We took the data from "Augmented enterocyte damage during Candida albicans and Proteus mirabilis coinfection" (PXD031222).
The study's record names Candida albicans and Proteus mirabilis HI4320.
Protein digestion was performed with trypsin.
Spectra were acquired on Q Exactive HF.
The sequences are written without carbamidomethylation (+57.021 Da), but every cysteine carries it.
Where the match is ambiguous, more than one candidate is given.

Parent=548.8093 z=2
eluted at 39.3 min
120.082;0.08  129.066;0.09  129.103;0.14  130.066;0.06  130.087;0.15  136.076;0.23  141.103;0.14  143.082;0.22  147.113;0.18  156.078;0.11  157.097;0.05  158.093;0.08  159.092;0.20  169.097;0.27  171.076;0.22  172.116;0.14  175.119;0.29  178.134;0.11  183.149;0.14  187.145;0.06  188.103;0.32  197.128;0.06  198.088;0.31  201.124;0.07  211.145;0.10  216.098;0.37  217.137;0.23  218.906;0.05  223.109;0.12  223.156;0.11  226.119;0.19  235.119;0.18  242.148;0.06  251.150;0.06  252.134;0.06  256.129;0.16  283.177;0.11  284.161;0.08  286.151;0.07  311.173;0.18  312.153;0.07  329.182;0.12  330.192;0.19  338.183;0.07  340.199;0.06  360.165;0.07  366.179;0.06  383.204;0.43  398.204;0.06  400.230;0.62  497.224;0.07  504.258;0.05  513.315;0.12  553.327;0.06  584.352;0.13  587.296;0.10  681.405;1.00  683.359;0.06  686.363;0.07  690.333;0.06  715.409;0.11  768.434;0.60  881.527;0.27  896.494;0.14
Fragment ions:
| m/z | ion |
|---|---|
| 175.12 | y1 |
| 400.23 | y3 |
| 513.32 | y4 |
| 584.35 | y5 |
| 681.41 | y6 |
| 768.43 | y7 |
| 881.53 | y8 |
| 216.10 | b2 |
| 329.18 | b3 |
| 158.09 | y1-NH3 |
| 286.15 | y2-NH3 |
| 383.20 | y3-NH3 |
| 198.09 | b2-H2O |
| 311.17 | b3-H2O |
| 312.15 | b3-NH3 |
| 398.20 | b4-H2O |
| 188.10 | a2 |
| 141.10 | int. PA-CO |
| 169.10 | int. PA |
| 183.15 | int. IP-CO |
| 201.12 | int. LS |
| 211.15 | int. IP |
| 226.12 | int. PQ |
| 256.13 | int. SPA |
Match: NTLSPAIPQR (99%)
Formula: C47H81N15O15
Calculated mass: 1095.6037 Da
Precursor mass error: +0.4 ppm
Explained intensity: 58%
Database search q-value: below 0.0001
Residues the ladder does not order: N1-T2, P8-Q9